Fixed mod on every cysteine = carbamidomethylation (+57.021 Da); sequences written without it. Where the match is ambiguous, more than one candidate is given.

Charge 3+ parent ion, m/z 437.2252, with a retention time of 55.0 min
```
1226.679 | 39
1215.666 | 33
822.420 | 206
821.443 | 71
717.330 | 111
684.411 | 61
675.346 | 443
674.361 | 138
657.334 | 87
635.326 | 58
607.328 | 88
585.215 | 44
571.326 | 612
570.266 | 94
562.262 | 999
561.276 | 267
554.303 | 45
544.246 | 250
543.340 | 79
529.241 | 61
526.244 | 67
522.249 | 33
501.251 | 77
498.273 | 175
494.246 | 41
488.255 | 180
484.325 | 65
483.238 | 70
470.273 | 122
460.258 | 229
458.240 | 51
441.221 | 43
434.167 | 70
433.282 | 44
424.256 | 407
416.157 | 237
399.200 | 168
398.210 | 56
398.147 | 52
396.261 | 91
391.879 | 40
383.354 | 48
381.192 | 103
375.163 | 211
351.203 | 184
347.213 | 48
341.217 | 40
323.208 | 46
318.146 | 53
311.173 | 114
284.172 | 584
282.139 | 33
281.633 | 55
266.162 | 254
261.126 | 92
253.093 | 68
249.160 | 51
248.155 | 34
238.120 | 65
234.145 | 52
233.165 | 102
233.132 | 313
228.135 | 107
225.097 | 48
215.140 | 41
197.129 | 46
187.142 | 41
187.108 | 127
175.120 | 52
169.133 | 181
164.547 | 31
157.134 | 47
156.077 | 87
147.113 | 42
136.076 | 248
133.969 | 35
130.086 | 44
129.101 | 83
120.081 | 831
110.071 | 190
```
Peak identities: H immonium at 110.07, F immonium at 120.08, y(1)-H2O at 129.10, y(1)-NH3 at 130.09, Y immonium at 136.08, y(1) at 147.11, b(2)-CH4SO at 197.13, int. N(deam)H-CO at 225.10, int. IGG at 228.14, a(2) at 233.13, int. N(deam)H at 253.09, b(2) at 261.13, y(2)-H2O at 266.16, y(4)++ at 281.63, y(2) at 284.17, b(4)-CH4SO at 311.17, b(3) at 318.15, int. IGGL at 341.22, b(4) at 375.16, y(3) at 399.20, int. YN(deam)H at 416.16, b(5)-CH4SO at 424.26, a(5) at 460.26, b(5) at 488.26, int. IYN(deam)H at 529.24, y(4) at 562.26, b(6)-CH4SO at 571.33, a(6) at 607.33, b(6) at 635.33, y(5) at 675.35, b(7)-CH4SO at 684.41, y(6) at 822.42
Rank 1: M(ox)IGGLFIYN(deam)HK
Certainty: very high
Monoisotopic mass: 1308.6536 Da; Precursor error: +0.1 ppm; Protein: AP-2 complex subunit mu (Ap2m1, P84092); Protein's organism: Rattus norvegicus; Order taken from the database: M1-I2

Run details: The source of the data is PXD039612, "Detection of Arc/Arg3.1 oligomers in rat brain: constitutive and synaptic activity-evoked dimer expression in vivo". Sampled organism(s): Rattus norvegicus. Proteins were proteolysed with trypsin. The instrument was Orbitrap Exploris 480, and the fragmentation method was HCD.